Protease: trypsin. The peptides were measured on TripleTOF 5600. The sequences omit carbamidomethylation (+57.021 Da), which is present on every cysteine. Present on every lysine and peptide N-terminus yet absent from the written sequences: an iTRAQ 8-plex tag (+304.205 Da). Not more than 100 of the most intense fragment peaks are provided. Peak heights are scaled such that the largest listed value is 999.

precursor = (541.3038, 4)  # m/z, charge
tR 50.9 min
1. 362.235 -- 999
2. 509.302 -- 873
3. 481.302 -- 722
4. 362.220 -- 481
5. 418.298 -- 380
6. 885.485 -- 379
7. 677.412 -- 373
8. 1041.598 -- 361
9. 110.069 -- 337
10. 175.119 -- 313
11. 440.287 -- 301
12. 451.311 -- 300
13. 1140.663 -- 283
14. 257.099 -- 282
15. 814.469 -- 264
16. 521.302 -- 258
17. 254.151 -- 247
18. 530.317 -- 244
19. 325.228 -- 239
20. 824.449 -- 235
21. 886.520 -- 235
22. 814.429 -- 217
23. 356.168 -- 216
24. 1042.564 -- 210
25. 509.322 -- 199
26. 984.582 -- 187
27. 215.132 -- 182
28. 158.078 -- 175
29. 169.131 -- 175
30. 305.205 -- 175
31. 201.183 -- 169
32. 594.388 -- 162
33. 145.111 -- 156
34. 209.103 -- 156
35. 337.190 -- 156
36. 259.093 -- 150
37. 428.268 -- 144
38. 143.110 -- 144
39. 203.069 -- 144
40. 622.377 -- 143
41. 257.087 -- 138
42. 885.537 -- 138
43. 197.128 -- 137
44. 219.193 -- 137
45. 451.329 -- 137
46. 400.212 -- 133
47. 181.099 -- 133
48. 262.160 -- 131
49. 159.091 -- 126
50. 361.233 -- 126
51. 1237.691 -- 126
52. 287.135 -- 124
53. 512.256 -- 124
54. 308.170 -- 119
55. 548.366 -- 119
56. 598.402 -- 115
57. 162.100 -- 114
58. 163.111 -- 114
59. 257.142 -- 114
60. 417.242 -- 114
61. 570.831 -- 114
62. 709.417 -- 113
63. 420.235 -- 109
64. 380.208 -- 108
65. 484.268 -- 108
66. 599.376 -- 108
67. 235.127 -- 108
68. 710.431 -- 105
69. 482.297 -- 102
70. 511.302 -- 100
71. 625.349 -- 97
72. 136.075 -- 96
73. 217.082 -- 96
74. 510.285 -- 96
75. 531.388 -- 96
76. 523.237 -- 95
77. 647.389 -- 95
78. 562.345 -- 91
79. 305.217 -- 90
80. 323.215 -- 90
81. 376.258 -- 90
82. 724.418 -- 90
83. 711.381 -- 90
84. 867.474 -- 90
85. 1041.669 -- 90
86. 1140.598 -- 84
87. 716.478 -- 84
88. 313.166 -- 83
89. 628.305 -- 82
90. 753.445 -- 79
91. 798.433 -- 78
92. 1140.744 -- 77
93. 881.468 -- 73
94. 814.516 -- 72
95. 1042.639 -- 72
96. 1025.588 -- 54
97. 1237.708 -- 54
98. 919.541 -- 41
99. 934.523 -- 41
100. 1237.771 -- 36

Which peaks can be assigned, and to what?
175.119 y1 | 417.242 y3 | 677.412 y5 | 814.469 y6 | 885.485 y7 | 984.582 y8 | 1041.598 y9 | 521.302 y9^2 | 1140.663 y10 | 570.831 y10^2 | 1237.708 y11 | 362.235 b1 | 509.302 b2 | 622.377 b3 | 709.417 b4 | 824.449 b5 | 287.135 y2-NH3 | 400.212 y3-NH3 | 867.474 y7-H2O | 484.268 y8-NH3^2 | 481.302 a2 | 594.388 a3 | 254.151 PVG internal | 308.170 VAH internal | 511.302 HFIL internal | 110.069 H immonium

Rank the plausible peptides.
GFLSDTPVGVAHFILER (very strong)

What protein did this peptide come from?
SEC7 domain-containing protein (IQSEC2, A0ABI7W886), residues 843 to 859.